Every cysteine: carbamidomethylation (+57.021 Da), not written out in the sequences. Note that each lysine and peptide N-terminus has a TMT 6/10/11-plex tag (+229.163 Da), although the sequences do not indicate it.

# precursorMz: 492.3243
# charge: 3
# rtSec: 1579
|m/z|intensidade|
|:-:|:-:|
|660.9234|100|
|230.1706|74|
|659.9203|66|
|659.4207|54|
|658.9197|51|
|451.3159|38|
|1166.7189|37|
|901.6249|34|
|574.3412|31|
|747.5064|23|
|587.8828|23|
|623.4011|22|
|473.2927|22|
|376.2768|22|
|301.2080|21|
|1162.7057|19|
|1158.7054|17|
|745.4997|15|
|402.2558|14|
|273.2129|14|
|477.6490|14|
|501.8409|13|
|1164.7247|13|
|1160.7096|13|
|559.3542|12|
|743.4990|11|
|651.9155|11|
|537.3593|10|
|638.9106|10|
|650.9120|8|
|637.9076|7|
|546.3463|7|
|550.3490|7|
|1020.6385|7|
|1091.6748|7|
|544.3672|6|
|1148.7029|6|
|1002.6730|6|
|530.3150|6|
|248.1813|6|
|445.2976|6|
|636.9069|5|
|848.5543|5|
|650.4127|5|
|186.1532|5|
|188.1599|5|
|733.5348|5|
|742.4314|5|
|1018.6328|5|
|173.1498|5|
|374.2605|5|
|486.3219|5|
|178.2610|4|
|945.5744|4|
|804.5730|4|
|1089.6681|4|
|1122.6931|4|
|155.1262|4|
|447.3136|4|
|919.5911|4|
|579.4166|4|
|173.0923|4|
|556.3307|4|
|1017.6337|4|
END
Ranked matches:
1. ATATPAKK (confidence 99%)
Modified residues: only the fixed ones | Mass error: +1.6 ppm | Intensity explained: 37% | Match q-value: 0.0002 | Observed mass: 1473.951 Da | Order not shown by the fragments: none
Fragment annotation:
230.1706,intact tag
273.2129,a1+
301.2080,b1+
374.2605,a2+
376.2768,y1+
402.2558,b2+
445.2976,a3+
451.3159,y4++
473.2927,b3+
486.3219,parent-H2O+++
501.8409,y5++
537.3593,y6++
546.3463,a4+
550.3490,b7++
556.3307,b4-H2O+
574.3412,b4+
587.8828,y7++
733.5348,y2+
742.4314,b6+
804.5730,y3+
901.6249,y4+
1002.6730,y5+

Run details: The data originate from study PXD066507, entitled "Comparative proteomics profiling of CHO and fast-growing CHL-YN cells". The origin of the sample is Cricetulus griseus. Sample conditions: tmt channels: CHO-K1-IgG cells, CHL-YN-IgG cells, lung tissue (triplicates); fraction: 24. The proteins had been digested by trypsin. Acquired on Orbitrap Fusion Lumos with HCD.